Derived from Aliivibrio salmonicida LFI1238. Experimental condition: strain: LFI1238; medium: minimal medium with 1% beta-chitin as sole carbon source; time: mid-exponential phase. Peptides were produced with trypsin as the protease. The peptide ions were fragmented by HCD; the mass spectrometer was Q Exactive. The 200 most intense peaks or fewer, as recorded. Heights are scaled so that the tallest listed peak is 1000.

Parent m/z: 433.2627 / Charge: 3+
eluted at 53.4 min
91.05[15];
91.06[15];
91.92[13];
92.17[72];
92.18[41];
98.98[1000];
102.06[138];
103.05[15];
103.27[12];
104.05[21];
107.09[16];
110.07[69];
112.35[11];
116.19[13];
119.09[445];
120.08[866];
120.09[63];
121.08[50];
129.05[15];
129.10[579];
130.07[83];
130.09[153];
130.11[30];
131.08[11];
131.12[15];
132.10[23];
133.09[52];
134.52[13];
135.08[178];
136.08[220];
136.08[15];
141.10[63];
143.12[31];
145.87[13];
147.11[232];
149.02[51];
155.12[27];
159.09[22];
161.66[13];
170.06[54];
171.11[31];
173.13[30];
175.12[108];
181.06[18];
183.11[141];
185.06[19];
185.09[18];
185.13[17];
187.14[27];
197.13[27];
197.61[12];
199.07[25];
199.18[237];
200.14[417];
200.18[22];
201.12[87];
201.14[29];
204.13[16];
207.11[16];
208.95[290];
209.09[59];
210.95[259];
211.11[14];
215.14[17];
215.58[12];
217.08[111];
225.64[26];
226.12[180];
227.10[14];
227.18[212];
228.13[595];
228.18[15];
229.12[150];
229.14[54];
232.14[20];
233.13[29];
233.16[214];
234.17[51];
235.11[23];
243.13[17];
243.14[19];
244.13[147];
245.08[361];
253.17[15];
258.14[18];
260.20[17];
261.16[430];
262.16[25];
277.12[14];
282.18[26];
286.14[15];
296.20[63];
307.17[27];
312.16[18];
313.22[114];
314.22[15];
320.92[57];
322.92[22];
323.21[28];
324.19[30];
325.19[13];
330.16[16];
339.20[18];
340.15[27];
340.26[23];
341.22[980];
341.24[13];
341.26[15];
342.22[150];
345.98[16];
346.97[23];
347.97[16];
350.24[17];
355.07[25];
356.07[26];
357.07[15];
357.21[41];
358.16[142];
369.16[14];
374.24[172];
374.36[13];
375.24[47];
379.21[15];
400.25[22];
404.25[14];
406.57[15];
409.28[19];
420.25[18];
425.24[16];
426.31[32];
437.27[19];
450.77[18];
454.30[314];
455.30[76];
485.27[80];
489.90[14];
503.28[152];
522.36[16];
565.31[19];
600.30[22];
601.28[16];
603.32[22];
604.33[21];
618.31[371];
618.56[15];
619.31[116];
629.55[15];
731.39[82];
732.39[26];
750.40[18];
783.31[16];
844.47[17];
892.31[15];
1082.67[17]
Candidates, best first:
- NLILIIDELNK, almost certain
Formula: C59H104N14O18 | Error: +0.7 ppm | Matched intensity: 45% | Precursor neutral mass: 1296.766 Da | Residues the ladder does not order: N1-L2
Explained peaks: immonium E at 102.06 | y1-H2O at 129.10 | y1-NH3 at 130.09 | y1-H2O M+1 at 130.11 | y1 at 147.11 | a2 at 200.14 | a2 M+1 at 201.14 | b2-NH3 at 211.11 | b2 at 228.13 | b2 M+1 at 229.14 | y2-H2O at 243.14 | y2-NH3 at 244.13 | y2 at 261.16 | y2 M+1 at 262.16 | a3 at 313.22 | a3 M+1 at 314.22 | b3-H2O at 323.21 | b3-NH3 at 324.19 | b3-NH3 M+1 at 325.19 | int. IDE-H2O at 340.15 | int. LIL at 340.26 | b3 at 341.22 | b3 M+1 at 342.22 | y3-NH3 at 357.21 | int. IDE at 358.16 | y3 at 374.24 | y3 M+1 at 375.24 | a4 at 426.31 | b4-NH3 at 437.27 | b4 at 454.30 | b4 M+1 at 455.30 | y4-H2O at 485.27 | y4 at 503.28 | y5-H2O at 600.30 | y5-NH3 at 601.28 | y5 at 618.31 | y5 M+1 at 619.31 | y6 at 731.39 | y6 M+1 at 732.39 | y7 at 844.47